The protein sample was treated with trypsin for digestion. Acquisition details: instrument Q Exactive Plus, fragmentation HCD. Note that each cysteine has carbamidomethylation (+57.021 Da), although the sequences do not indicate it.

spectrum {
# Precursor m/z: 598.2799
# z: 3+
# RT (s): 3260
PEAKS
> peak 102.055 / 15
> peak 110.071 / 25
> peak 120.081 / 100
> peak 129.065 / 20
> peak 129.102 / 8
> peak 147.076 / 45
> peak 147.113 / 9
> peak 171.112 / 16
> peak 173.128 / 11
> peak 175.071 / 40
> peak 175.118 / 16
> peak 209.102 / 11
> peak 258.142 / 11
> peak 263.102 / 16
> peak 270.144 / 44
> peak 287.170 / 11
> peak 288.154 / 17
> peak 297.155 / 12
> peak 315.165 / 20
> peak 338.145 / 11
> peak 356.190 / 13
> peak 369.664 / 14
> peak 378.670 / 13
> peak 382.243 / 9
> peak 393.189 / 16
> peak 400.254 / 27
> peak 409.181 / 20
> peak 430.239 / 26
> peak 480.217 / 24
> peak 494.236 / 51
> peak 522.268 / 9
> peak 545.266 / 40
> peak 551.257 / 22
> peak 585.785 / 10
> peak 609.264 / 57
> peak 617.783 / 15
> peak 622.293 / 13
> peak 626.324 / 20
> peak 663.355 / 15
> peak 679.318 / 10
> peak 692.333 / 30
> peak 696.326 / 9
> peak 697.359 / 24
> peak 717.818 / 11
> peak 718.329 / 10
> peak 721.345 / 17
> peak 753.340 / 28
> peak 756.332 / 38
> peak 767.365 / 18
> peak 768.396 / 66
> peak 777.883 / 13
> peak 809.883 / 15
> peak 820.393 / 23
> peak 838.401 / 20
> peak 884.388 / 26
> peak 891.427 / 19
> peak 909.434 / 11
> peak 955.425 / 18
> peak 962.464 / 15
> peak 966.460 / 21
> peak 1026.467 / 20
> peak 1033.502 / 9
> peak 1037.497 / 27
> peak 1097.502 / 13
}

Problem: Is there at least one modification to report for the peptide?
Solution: Yes, modified as follows: oxidation on M17.

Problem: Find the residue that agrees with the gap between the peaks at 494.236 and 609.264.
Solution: Gap 115.028: aspartate (D), residue mass 115.027.

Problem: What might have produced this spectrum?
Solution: SSLAAEHAAAGAFDTAM(ox)R (99%)

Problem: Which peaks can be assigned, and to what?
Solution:
mz,ion
102.06,E immonium
110.07,H immonium
120.08,F immonium
129.07,internal AG
147.08,a2
175.07,b2
175.12,y1
209.10,internal HA
263.10,internal FD
270.14,b3-H2O
288.15,b3
338.15,internal AEH
369.66,y6-H2O++
378.67,y6++
393.19,y3
409.18,internal AAEH
430.24,y4-CH4SO
494.24,y4
545.27,y5-CH4SO
585.79,y12-CH4SO++
609.26,y5
617.78,y12++
692.33,y6-CH4SO
696.33,b7
717.82,y14++
721.35,y15-CH4SO++
753.34,y15++
756.33,y6
767.37,b8
777.88,y16-CH4SO++
809.88,y16++
820.39,b9-H2O
838.40,b9
884.39,y8
891.43,b10-H2O
909.43,b10
955.43,y9
962.46,y10-CH4SO
966.46,b11
1026.47,y10
1033.50,y11-CH4SO
1037.50,b12
1097.50,y11

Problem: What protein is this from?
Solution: Coatomer subunit alpha (AXG93_3671s1210, A0A176WJ72), residues 919 to 936; the same sequence is also encoded elsewhere (other genes: 1).